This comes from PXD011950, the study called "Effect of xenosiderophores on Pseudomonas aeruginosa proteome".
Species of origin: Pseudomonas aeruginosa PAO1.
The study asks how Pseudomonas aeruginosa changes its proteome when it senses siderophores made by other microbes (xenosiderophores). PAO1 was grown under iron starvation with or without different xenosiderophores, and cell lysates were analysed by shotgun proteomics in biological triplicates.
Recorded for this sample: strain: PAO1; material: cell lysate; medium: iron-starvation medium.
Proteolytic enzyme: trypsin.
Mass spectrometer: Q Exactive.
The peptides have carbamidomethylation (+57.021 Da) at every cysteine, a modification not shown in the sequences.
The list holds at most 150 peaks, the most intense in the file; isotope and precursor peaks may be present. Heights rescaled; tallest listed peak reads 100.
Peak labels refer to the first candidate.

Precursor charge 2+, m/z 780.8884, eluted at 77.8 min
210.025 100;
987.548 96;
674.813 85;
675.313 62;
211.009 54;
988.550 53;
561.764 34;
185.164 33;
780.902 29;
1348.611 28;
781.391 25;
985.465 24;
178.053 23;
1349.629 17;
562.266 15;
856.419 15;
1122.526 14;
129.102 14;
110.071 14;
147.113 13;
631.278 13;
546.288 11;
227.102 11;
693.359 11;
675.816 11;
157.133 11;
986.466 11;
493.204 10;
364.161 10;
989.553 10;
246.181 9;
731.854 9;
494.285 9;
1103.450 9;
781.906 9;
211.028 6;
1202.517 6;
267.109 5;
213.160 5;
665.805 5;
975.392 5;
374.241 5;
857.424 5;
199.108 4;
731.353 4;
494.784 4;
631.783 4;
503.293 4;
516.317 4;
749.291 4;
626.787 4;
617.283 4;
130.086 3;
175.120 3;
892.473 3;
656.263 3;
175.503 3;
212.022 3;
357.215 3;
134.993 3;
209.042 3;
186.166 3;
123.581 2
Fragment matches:
y1 +K 147.11
y2 +V 246.18
y3 +Q 374.24
y5 +GD 546.29
y6 +F 693.36
y7 +Y 856.42
y8 +E 985.47
y9 +H 1122.53
y9²⁺ 561.76
y11 +PE 1348.61
y11²⁺ 674.81
y12²⁺ +L 731.35
b2 +VL 213.16
y1-H2O 129.10
y1-NH3 130.09
y3-NH3 357.22
y10-H2O²⁺ 617.28
y11-H2O²⁺ 665.81
a2 185.16
PE-CO internal 199.11
PE internal 227.10
EH internal 267.11
PEH internal 364.16
PEHE internal 493.20
PEHEY internal 656.26
imm H 110.07
a2 13C 186.17
y9²⁺ 13C 562.27
y11²⁺ 13C 675.31
y11²⁺ 13C2 675.82
y7 13C 857.42
y8 13C 986.47
Candidate peptides: {"VLPEHEYFGDQVK": "firm, 99%"}
Modifications: none | Molecular formula: C72H105N17O22 | Calculated monoisotopic mass: 1559.7620 Da | Cleavages seen: 10 of 12 | Organism: Pseudomonas aeruginosa